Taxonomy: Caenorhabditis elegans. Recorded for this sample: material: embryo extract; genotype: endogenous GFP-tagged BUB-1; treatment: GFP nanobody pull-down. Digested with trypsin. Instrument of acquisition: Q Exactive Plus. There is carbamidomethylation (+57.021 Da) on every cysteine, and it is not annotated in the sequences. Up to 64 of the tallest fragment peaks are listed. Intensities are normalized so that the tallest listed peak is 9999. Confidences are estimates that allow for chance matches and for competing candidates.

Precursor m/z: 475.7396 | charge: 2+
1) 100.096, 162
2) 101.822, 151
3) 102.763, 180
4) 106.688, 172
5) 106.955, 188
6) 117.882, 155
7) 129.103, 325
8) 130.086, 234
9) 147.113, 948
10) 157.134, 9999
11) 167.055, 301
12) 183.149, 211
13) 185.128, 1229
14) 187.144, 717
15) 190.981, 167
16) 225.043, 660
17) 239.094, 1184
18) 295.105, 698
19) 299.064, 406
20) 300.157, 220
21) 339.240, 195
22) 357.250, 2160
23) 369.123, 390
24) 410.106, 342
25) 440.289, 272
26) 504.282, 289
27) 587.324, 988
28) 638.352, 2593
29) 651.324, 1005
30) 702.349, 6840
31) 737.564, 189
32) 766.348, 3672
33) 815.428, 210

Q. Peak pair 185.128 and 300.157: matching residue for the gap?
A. Between the peaks lies a gap of 115.029, matching aspartate (D), for which the residue mass is 115.027.

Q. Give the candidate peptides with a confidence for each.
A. AIDM[Oxidation]M[Oxidation]PLK (confident, 99%)

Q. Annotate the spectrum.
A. y1 (147.11), y3 (357.25), y4 (504.28), y5 (651.32), y6 (766.35), b2 (185.13), b3 (300.16), y1-18 (129.10), y1-17 (130.09), y3-18 (339.24), y4-64 (440.29), y5-64 (587.32), y6-64 (702.35), a2 (157.13), internal DM[Oxidation]M[Oxidation] (410.11)